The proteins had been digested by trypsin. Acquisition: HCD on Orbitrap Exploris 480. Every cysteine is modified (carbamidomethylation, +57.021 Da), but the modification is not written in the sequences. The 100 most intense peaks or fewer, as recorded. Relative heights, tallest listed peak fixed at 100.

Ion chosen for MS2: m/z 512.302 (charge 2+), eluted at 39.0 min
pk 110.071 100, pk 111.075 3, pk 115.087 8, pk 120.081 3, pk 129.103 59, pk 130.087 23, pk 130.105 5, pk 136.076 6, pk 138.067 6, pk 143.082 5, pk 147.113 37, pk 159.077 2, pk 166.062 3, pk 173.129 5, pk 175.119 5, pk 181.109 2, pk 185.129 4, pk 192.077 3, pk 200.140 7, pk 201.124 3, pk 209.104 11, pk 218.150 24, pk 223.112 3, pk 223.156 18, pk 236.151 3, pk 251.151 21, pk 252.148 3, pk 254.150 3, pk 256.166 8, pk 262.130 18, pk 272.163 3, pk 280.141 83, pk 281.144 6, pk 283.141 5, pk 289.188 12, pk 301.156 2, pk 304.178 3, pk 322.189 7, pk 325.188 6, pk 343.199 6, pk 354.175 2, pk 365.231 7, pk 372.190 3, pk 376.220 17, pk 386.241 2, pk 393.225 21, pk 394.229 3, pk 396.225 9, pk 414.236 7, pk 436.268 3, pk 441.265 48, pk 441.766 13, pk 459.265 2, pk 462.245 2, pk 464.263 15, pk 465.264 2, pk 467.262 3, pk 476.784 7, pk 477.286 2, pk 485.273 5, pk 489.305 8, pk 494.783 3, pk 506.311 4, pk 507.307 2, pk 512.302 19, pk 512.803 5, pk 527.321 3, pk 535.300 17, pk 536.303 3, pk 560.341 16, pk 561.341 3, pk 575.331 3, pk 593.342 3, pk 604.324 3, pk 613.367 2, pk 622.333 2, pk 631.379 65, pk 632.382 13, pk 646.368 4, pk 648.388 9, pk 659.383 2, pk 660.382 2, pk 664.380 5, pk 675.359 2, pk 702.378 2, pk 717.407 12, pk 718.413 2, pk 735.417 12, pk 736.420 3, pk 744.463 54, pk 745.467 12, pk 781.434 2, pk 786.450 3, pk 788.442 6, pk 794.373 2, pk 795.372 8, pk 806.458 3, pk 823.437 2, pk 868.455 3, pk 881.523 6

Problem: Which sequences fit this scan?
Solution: AAHLAALSAAK
Reliability: 0.99

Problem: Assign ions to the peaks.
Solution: 110.07 is imm H | 111.08 is imm H+i | 115.09 is a2 | 129.10 is y1-H2O | 130.09 is y1-NH3 | 130.11 is y1-H2O+i | 143.08 is b2 | 147.11 is y1 | 159.08 is int(SA) | 181.11 is int(AH-CO) | 185.13 is int(LA) | 200.14 is y2-H2O | 201.12 is y2-NH3 | 209.10 is int(AH) | 218.15 is y2 | 223.16 is int(HL-CO) | 236.15 is y5-H2O²⁺ | 251.15 is int(HL) | 252.15 is a3 | 256.17 is int(LAA) | 262.13 is b3-H2O | 272.16 is y3-NH3 | 280.14 is b3 | 281.14 is b3+i | 289.19 is y3 | 322.19 is int(AHL) | 343.20 is int(AALS) | 365.23 is a4 | 376.22 is y4 | 393.23 is b4 | 394.23 is b4+i | 436.27 is a5 | 441.27 is y9²⁺ | 441.77 is y9²⁺+i | 464.26 is b5 | 465.26 is b5+i | 476.78 is y10²⁺ | 477.29 is y10²⁺+i | 489.31 is y5 | 507.31 is a6 | 512.30 is p²⁺ | 512.80 is p²⁺+i | 535.30 is b6 | 536.30 is b6+i | 560.34 is y6 | 561.34 is y6+i | 613.37 is y7-H2O | 631.38 is y7 | 632.38 is y7+i | 648.39 is b7 | 717.41 is b8-H2O | 718.41 is b8-H2O+i | 735.42 is b8 | 736.42 is b8+i | 744.46 is y8 | 745.47 is y8+i | 788.44 is b9-H2O | 806.46 is b9 | 881.52 is y9

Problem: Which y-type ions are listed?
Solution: y1, y2, y3, y4, y5, y6, y7, y8, y9 and y10.